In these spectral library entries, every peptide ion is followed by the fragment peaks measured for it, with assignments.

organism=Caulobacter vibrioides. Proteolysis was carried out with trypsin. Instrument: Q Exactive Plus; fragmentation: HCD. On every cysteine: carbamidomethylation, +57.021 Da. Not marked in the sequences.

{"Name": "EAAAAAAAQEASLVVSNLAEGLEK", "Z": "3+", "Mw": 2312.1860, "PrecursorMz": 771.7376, "mz": [173.091, 201.087, 214.118, 226.118, 228.173, 254.114, 258.107, 272.124, 285.156, 297.155, 325.152, 329.147, 343.160, 356.189, 369.178, 396.187, 414.197, 446.261, 471.220, 478.226, 485.236, 512.735, 538.264, 556.272, 575.308, 627.313, 646.340, 677.119, 684.339, 755.368, 759.422, 866.423, 873.467, 884.408, 960.501, 1024.477, 1059.567, 1158.636, 1271.717, 1358.754], "abundance": [18, 37, 17, 9, 13, 15, 13, 39, 10, 34, 64, 10, 18, 11, 36, 50, 17, 65, 10, 12, 18, 11, 11, 20, 29, 15, 52, 10, 13, 13, 11, 12, 37, 11, 100, 36, 94, 54, 15, 16], "annotation": ["a2", "b2", "int. AAA", "", "", "b3-18", "int. QE", "b3", "int. AAAA", "", "b4-18", "int. AQE", "b4", "", "", "b5-18", "b5", "y4", "", "", "b6", "", "b7-18", "b7", "y5", "b8", "y6", "", "", "b9", "y7", "", "y8", "b10", "y9", "b12-18", "y10", "y11", "y12", "y13"]}
How sure: very high, 99%

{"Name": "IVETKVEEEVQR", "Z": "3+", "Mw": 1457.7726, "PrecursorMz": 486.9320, "mz": [129.102, 136.076, 157.134, 175.072, 175.119, 185.129, 185.165, 201.124, 203.067, 213.160, 218.150, 229.119, 230.150, 235.144, 303.177, 341.182, 402.246, 414.272, 440.254, 458.262, 508.772, 529.299, 531.288, 545.307, 559.297, 614.812, 623.818, 640.333, 657.358, 660.330, 673.350, 710.311, 770.443, 771.348, 787.430, 788.396, 789.374, 888.441, 1016.536, 1117.593], "abundance": [100, 11, 40, 12, 19, 22, 85, 12, 9, 17, 9, 15, 22, 7, 8, 8, 12, 27, 13, 8, 21, 12, 16, 9, 17, 25, 10, 9, 13, 21, 17, 9, 8, 8, 7, 10, 71, 64, 9, 8], "annotation": ["", "", "", "", "y1", "", "a2", "int. VE-28", "", "b2", "", "int. VE", "int. TK", "", "y2", "", "y3", "", "", "int. VETK", "y8^2+", "", "y4", "", "y9^2+", "y10-18^2+", "y10^2+", "", "", "y5", "y11^2+", "", "", "", "", "", "y6", "y7", "y8", "y9"]}
How sure: very high, 99%